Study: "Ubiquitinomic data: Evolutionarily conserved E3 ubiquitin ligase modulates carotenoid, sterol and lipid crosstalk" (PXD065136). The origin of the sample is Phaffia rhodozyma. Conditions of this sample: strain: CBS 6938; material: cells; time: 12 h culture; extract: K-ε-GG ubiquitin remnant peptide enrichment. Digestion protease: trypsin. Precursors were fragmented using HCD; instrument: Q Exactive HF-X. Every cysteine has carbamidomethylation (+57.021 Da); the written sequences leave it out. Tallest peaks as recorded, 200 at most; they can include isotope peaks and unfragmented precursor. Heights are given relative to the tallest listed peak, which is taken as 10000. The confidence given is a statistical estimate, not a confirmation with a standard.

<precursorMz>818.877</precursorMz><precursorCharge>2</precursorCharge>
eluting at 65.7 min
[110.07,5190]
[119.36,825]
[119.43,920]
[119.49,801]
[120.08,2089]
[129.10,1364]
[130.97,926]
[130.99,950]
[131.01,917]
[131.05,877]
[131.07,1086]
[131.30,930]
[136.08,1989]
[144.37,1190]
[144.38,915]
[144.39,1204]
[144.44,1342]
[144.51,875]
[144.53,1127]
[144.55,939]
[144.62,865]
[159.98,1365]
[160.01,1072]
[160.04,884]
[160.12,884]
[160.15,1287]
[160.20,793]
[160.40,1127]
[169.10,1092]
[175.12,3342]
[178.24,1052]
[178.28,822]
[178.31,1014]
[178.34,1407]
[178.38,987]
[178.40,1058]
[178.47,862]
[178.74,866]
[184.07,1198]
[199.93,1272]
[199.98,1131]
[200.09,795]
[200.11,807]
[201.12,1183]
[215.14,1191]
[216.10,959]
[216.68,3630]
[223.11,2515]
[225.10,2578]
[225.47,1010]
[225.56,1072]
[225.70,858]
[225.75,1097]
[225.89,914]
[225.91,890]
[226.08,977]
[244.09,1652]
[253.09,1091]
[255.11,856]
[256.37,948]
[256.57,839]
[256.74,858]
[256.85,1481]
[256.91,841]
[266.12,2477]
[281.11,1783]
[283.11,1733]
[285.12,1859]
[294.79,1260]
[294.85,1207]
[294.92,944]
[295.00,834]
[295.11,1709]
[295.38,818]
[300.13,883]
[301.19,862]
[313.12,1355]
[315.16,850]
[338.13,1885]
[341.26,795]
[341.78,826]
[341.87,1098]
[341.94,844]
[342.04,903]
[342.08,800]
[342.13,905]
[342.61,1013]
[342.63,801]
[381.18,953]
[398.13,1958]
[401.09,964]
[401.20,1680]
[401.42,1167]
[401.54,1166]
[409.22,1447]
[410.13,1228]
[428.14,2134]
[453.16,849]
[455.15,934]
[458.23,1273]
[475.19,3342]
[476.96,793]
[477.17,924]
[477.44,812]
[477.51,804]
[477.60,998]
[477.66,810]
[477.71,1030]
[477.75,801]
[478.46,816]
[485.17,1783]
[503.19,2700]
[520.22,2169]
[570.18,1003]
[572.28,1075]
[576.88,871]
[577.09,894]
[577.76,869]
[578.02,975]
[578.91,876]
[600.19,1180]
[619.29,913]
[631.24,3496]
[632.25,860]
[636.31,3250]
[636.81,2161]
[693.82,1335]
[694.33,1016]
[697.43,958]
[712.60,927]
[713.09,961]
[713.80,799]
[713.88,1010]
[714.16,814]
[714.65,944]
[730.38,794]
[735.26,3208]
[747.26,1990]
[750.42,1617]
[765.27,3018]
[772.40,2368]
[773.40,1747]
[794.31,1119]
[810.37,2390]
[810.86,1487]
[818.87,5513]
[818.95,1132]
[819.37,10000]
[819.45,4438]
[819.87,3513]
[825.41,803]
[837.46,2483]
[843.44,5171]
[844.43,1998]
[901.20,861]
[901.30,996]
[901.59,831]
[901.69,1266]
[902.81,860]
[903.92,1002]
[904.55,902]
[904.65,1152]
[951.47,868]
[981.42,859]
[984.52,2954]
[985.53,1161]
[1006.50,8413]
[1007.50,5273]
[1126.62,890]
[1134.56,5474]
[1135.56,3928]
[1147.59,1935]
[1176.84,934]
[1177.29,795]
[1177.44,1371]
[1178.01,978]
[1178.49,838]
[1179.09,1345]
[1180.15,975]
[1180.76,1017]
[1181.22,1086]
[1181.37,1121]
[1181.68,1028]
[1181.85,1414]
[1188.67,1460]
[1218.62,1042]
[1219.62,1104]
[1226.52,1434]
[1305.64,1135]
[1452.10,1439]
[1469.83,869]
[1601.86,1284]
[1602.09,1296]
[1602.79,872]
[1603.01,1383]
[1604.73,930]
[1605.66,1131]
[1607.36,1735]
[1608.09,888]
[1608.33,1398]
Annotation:
  175.12 y1
  409.22 y3
  572.28 y4
  772.40 y6
  843.44 y7
  1006.50 y8
  1134.56 y9
  636.31 y10^2+
  693.82 y11^2+
  503.19 b4
  631.24 b5
  794.31 b6
  825.41 y7-H2O
  223.11 a2
  338.13 a3
  475.19 a4
  810.37 precursor-NH3^2+
  818.87 precursor^2+
  110.07 imm(H)
  120.08 imm(F)
  136.08 imm(Y)
  632.25 b5 isotope
  636.81 y10^2+ isotope
  694.33 y11^2+ isotope
  773.40 y6 isotope
  810.86 precursor-NH3^2+ isotope
  819.37 precursor^2+ isotope
  819.87 precursor^2+ 2nd isotope
  844.43 y7 isotope
  1007.50 y8 isotope
  1135.56 y9 isotope
Candidate sequences: {"SYDHQYASLYFSR": 0.99}
Molecular formula: C75H101N19O23; Bonds covered: 9 of 12; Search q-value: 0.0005; Neutral mass: 1635.739 Da